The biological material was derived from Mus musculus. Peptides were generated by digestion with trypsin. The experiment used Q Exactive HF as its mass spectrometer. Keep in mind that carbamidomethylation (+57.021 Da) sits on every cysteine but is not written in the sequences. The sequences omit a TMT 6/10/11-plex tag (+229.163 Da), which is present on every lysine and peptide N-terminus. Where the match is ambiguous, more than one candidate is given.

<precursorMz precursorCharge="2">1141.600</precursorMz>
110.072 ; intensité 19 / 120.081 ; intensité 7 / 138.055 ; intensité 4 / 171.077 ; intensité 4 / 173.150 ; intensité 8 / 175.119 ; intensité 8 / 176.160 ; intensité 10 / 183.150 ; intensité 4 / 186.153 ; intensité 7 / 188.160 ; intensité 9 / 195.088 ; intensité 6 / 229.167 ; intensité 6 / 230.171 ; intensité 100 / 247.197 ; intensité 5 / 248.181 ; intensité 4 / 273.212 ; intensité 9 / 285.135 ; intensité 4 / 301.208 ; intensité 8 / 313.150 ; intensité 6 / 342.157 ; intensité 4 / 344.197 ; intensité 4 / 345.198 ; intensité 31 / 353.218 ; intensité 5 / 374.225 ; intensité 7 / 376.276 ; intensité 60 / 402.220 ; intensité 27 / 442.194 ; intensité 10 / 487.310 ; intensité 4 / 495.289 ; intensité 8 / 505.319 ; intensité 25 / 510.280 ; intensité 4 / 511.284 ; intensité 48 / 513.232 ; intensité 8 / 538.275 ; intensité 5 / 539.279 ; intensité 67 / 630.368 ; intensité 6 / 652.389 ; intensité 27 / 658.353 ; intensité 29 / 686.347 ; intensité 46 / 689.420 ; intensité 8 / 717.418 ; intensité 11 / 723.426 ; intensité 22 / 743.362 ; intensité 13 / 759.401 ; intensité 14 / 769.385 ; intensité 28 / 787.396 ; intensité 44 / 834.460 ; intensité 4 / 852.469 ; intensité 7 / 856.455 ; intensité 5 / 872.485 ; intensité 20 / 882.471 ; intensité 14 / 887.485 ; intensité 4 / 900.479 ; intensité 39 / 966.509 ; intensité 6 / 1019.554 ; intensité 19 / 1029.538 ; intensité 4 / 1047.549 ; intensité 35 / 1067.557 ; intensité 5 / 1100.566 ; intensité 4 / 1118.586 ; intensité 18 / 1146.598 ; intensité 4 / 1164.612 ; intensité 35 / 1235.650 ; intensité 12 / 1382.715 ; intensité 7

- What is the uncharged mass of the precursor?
  The calculation (m/z − 1.00728) × 2 returns 2281.185 Da.

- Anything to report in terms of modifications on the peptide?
  No modification to report.

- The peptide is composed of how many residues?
  Residue count: 16.

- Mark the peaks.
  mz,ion
376.276,y(1)
505.319,y(2)
652.389,y(3)
723.426,y(4)
852.469,y(5)
966.509,y(6)
1067.557,y(7)
1164.612,y(8)
1235.650,y(9)
1382.715,y(10)
345.198,b(1)
402.220,b(2)
539.279,b(3)
686.347,b(4)
787.396,b(5)
900.479,b(6)
1047.549,b(7)
1118.586,b(8)
487.310,y(2)-H2O
834.460,y(5)-H2O
1146.598,y(8)-H2O
769.385,b(5)-H2O
882.471,b(6)-H2O
1029.538,b(7)-H2O
1100.566,b(8)-H2O
374.225,a(2)
511.284,a(3)
658.353,a(4)
759.401,a(5)
872.485,a(6)
1019.554,a(7)
195.088,internal-GH
285.135,internal-HF
313.150,internal-PTN
342.157,internal-GHF
442.194,internal-PTNE
513.232,internal-PTNEA
110.072,imm. H
120.081,imm. F
230.171,cleaved tag

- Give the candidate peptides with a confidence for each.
  DGHFTLFAPTNEAFEK - 0.99